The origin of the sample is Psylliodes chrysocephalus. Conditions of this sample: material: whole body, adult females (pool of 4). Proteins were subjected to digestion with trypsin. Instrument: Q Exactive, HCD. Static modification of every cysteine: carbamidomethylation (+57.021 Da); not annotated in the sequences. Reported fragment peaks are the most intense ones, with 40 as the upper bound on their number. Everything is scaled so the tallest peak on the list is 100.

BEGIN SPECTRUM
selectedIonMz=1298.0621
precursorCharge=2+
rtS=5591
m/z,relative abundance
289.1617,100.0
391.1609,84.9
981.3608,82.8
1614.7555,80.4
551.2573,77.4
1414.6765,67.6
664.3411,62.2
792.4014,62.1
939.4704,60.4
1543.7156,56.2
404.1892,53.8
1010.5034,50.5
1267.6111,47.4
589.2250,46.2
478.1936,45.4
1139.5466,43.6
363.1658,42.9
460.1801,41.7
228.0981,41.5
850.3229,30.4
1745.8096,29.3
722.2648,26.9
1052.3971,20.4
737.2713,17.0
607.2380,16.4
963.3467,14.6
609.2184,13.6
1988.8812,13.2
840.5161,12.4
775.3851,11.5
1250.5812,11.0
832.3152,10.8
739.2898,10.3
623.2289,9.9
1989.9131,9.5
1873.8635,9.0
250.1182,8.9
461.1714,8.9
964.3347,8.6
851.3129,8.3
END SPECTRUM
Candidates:
1) (+42.01)-ANYSEDQMAEFQEAFQLFDNR (near certain, 99%)
PTMs: acetylation on the N-terminus; Elemental formula: C113H159N29O40S; Theoretical neutral mass: 2594.1020 Da; Precursor error: +3.0 ppm; Cleavages seen: 18 of 20; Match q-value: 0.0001; Species: Psylliodes chrysocephalus; Stretches of unproven order: A1-N2, N20-R21
Matched peaks:
- y2, 289.1617
- y3, 404.1892
- y4, 551.2573
- y5, 664.3411
- y6, 792.4014
- y7, 939.4704
- y8, 1010.5034
- y9, 1139.5466
- y10, 1267.6111
- y11, 1414.6765
- y12, 1543.7156
- y13, 1614.7555
- y14, 1745.8096
- y15, 1873.8635
- y16, 1988.8812
- b2, 228.0981
- b3, 391.1609
- b4, 478.1936
- b5, 607.2380
- b6, 722.2648
- b7, 850.3229
- b8, 981.3608
- b9, 1052.3971
- y10-NH3, 1250.5812
- b4-H2O, 460.1801
- b4-NH3, 461.1714
- b5-H2O, 589.2250
- b7-H2O, 832.3152
- b8-H2O, 963.3467
- b8-NH3, 964.3347
- a3, 363.1658